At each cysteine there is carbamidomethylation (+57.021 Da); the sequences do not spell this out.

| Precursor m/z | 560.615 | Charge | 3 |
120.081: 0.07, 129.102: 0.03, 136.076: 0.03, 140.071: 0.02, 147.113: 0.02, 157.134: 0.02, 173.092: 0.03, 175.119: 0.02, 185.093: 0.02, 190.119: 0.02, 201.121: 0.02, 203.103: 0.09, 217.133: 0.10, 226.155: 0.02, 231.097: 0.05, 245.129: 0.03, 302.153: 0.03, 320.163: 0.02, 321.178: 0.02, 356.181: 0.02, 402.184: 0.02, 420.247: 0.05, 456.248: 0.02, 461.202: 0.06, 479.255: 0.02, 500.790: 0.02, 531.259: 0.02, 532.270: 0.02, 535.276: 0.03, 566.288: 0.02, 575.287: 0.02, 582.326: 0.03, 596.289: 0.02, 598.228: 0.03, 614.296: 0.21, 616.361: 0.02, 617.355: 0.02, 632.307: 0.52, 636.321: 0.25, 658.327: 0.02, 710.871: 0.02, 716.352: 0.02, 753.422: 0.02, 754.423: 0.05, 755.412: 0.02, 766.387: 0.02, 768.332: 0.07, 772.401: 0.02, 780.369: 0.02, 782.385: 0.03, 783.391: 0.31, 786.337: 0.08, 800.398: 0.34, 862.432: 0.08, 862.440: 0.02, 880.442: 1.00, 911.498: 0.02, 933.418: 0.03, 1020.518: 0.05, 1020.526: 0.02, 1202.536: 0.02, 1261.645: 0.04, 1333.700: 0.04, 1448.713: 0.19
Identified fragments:
120.081	immonium F
129.102	y1-H2O
147.113	y1
185.093	internal PS
217.133	internal PF-CO
226.155	b2
245.129	internal PF
321.178	y3
356.181	b7-H2O^2+
420.247	y4
461.202	internal PFTD
531.259	b5
535.276	y5
566.288	y11-H2O^2+
575.287	y11^2+
614.296	b6-H2O
632.307	b6
636.321	y6
772.401	a8
782.385	b8-H2O
783.391	y7
800.398	b8
862.432	y8-H2O
880.442	y8
Assignment: KPSMSTPAPFTDVSSK
Assignment confidence: 99%
Molecular formula: C73H118N18O25S | Calculated mass: 1678.8236 Da | Matched intensity: 71% | Cleavages seen: 10 of 15 | Protein: Transcriptional repressor p66-alpha-like (LOC113506359, A0A7E5WXV9) | Organism: Trichoplusia ni | Precursor neutral mass: 1678.823 Da | Order taken from the database: K1-P2, S3-S5, P7-A8

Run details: Species in the dataset: Spodoptera frugiperda and Trichoplusia ni. Sample conditions: strain: High Five; material: cells; extract: tryptic peptides, high pH reversed-phase prefractionated; method: MaxQuant Andromeda peak list, HCD FTMS. Peptides were generated by digestion with trypsin. Processing: isotope clusters collapsed and converted to charge 1; other peaks left as measured.